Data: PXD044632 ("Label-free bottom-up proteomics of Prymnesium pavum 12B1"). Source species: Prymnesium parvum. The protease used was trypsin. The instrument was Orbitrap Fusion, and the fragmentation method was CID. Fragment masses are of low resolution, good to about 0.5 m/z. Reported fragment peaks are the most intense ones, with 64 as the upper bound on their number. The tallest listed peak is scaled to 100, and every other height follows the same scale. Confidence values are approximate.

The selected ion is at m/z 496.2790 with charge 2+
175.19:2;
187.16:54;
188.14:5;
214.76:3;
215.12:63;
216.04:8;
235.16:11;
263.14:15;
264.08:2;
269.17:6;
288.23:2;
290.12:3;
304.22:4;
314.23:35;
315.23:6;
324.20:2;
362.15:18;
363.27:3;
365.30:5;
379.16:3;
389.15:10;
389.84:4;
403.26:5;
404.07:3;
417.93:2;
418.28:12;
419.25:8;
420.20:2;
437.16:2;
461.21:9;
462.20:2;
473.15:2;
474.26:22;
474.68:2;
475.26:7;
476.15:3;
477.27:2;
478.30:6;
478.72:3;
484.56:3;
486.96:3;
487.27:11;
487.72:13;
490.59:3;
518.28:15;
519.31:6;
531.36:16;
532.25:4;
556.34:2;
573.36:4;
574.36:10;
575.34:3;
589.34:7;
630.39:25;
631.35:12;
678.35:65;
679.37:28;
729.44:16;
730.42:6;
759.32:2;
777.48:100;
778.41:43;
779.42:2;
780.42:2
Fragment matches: 175.19 (y1); 304.22 (y2); 418.28 (y3); 531.36 (y4); 678.35 (y5); 777.48 (y6); 389.15 (y6^2); 215.12 (b2); 314.23 (b3); 461.21 (b4); 574.36 (b5); 556.34 (b5-18); 187.16 (a2); 487.27 (precursor-18^2); 462.20 (b4 iso1); 532.25 (y4 iso1); 575.34 (b5 iso1); 679.37 (y5 iso1); 778.41 (y6 iso1)
Candidate peptides:
1) TLVFLNER | 99%
Mods: none; Chemical formula: C45H74N12O13; Theoretical neutral mass: 990.5498 Da; Precursor error: -6.4 ppm; Share of listed intensity explained: 62%; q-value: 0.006; Measured neutral mass: 990.543 Da; Order not shown by the fragments: T1-L2